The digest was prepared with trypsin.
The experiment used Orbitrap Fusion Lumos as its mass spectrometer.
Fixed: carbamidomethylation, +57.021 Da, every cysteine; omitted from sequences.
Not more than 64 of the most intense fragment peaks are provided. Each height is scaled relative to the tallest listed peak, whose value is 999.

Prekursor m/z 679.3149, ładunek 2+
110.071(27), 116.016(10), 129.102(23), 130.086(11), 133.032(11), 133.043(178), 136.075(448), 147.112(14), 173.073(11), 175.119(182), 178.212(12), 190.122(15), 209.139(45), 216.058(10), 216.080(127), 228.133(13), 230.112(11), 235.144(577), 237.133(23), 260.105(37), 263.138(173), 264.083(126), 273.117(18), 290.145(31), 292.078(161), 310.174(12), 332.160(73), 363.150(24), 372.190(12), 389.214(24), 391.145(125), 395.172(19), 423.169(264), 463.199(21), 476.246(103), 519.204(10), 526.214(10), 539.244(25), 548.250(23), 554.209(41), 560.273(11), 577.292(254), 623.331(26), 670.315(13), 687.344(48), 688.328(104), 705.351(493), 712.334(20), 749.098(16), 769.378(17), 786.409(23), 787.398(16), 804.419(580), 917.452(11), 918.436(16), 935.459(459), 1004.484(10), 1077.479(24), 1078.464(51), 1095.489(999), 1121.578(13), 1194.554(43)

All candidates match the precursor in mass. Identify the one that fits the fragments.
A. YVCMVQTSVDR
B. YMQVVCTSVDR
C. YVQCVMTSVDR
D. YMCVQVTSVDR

Choice A, YVCMVQTSVDR. How many b and y ions does each candidate match? 14 for A, 8 for B, 9 for C and 8 for D.

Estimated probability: 0.99
Fragment assignments: imm(C(cam)) at 133.043 | imm(Y) at 136.075 | y1+ at 175.119 | internal VQ at 228.133 | internal QT at 230.112 | a2+ at 235.144 | internal VC at 260.105 | b2+ at 263.138 | internal CM-CO at 264.083 | y2-NH3+ at 273.117 | y2+ at 290.145 | internal CM at 292.078 | y3-NH3+ at 372.190 | y3+ at 389.214 | internal VCM at 391.145 | a3+ at 395.172 | b3+ at 423.169 | y4+ at 476.246 | internal CMVQ at 519.204 | a4+ at 526.214 | y9-H2O++ at 539.244 | y9++ at 548.250 | b4+ at 554.209 | y5+ at 577.292 | precursor-H2O++ at 670.315 | y6-H2O+ at 687.344 | y6-NH3+ at 688.328 | y6+ at 705.351 | y7-H2O+ at 786.409 | y7-NH3+ at 787.398 | y7+ at 804.419 | y8-H2O+ at 917.452 | y8-NH3+ at 918.436 | y8+ at 935.459 | y9-H2O+ at 1077.479 | y9-NH3+ at 1078.464 | y9+ at 1095.489 | y10+ at 1194.554